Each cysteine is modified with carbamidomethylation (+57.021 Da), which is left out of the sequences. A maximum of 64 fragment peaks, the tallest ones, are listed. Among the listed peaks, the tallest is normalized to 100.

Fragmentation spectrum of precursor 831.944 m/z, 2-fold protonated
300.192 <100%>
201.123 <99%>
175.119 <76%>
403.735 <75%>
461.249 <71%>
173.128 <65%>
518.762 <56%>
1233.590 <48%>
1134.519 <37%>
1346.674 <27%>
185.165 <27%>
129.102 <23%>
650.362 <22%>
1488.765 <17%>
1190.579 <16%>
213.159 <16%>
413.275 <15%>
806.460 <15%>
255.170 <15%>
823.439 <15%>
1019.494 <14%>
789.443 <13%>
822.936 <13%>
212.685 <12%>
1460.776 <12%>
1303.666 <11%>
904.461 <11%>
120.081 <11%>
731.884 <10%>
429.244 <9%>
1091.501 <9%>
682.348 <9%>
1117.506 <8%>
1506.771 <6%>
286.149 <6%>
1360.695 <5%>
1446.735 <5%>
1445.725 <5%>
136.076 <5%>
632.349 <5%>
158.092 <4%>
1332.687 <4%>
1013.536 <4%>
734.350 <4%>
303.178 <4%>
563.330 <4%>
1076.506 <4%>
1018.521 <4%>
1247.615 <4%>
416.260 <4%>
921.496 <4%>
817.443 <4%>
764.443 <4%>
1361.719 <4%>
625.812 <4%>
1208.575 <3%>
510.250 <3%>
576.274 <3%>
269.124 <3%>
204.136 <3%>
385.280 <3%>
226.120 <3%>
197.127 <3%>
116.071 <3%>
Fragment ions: [(175.119, "y1 +R"), (303.178, "y2 +Q"), (416.260, "y3 +L"), (563.330, "y4 +F"), (650.362, "y5 +S"), (806.460, "y6 +R"), (921.496, "y7 +D"), (461.249, "y7++"), (518.762, "y8++ +D"), (576.274, "y9++ +D"), (625.812, "y10++ +V"), (682.348, "y11++ +I"), (731.884, "y12++ +V"), (201.123, "b2 +SL"), (300.192, "b3 +V"), (413.275, "b4 +I"), (1013.536, "b9"), (1247.615, "b11 +SF"), (1360.695, "b12 +L"), (1488.765, "b13 +Q"), (158.092, "y1-NH3"), (286.149, "y2-NH3"), (632.349, "y5-H2O"), (789.443, "y6-NH3"), (904.461, "y7-NH3"), (1018.521, "y8-H2O"), (1019.494, "y8-NH3"), (510.250, "y8-NH3++"), (1134.519, "y9-NH3"), (1233.590, "y10-NH3"), (1346.674, "y11-NH3"), (1445.725, "y12-NH3"), (173.128, "a2"), (385.280, "a4"), (1460.776, "a13"), (822.936, "precursor-H2O++"), (823.439, "precursor-NH3++"), (185.165, "int LV-CO"), (213.159, "int LV"), (120.081, "imm. F"), (1446.735, "y12-NH3 iso1")]
ID: SLVIVDDDRSFLQR
Assignment confidence: 99%
Not ruled out: none
Modifications: none
Cleavages seen: 12 of 13
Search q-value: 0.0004
Source protein: Two-component system, response regulator RegA (SAMN04488557_0031, A0A1I7MTG7)
Protein positions: 18-31
Observed mass: 1661.873 Da
Order not shown by the fragments: S1-L2

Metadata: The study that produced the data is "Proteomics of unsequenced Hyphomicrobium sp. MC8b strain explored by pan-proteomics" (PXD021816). The material is from Hyphomicrobium sp. MC8b. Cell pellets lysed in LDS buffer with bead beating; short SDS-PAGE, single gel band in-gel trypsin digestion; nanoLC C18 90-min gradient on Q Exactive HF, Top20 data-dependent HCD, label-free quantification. Experimental condition: strain: MC8b; material: cells; medium: mineral minimal medium; time: exponential phase; genome: PRJEB40967. Enzyme: trypsin. Acquisition was done on Q Exactive HF.